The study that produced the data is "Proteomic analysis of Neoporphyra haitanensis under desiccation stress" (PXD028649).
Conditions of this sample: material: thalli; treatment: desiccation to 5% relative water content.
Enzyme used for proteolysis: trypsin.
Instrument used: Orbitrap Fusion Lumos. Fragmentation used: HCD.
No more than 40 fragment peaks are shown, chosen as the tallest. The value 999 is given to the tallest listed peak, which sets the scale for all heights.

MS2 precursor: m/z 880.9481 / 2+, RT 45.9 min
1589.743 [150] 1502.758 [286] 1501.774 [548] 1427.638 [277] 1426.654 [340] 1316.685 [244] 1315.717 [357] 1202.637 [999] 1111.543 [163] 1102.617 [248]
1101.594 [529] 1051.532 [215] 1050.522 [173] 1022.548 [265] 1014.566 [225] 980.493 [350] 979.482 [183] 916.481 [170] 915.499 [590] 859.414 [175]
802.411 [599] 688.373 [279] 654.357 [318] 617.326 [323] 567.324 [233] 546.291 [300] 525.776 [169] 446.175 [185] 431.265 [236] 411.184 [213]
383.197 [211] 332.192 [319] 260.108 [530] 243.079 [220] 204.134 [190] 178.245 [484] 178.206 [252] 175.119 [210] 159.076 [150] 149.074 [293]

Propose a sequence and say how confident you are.
MQDAITSVINAADVQGK
Chance of being right: 99%
Other candidates: -

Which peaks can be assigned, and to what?
y12 1202.637, y8 802.411, y9 915.499, y15 1501.774, b2 260.108, y11 1101.594, y13 1315.717, y6 617.326, y3 332.192, y5 546.291, y7 688.373, y4 431.265, y10 1014.566, b2-NH3 243.079, y2 204.134, b4 446.175